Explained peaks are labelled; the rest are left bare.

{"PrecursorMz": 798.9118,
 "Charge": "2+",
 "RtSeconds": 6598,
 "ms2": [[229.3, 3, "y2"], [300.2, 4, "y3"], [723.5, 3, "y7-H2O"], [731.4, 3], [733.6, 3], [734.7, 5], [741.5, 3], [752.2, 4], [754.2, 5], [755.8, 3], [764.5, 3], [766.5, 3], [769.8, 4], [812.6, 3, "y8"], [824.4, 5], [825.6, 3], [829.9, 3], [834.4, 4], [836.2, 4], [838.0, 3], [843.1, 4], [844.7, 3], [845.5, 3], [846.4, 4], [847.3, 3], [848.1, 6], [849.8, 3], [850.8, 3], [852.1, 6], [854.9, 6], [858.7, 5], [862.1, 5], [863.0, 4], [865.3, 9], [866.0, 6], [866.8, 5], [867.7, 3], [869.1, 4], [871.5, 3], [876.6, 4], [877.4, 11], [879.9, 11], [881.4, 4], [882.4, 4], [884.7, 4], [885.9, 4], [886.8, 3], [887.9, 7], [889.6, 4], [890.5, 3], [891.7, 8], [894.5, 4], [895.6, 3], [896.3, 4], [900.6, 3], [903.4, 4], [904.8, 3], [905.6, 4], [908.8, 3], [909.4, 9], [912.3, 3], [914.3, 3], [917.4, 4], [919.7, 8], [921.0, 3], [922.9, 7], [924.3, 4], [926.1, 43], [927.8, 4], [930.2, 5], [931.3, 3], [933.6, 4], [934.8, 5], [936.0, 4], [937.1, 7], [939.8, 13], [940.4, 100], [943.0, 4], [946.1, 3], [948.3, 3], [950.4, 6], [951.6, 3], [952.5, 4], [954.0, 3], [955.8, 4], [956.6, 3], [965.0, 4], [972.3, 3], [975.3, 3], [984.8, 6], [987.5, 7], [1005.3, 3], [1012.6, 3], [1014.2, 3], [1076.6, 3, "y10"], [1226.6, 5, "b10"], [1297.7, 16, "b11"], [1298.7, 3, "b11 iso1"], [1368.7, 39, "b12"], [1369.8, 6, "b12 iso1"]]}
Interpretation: DELYTYAKEIAAPI (0.90)
Mods: none | Molecular formula: C74H113N15O24 | Calculated monoisotopic mass: 1595.8083 Da | Bond coverage: 5 of 13 | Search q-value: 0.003 | Precursor neutral mass: 1595.809 Da

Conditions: organism=Schizosaccharomyces pombe OY26. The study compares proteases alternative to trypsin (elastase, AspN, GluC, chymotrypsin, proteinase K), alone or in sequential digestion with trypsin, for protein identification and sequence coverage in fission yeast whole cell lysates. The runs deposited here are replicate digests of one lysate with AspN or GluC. Sample details: strain: oy26; material: whole cell lysate; extract: in-gel digest with AspN. The proteins underwent Asp-N digestion. Mass spectrometer LTQ Orbitrap Elite, fragmentation CID. The fragment scans are low resolution (about ±0.5 m/z).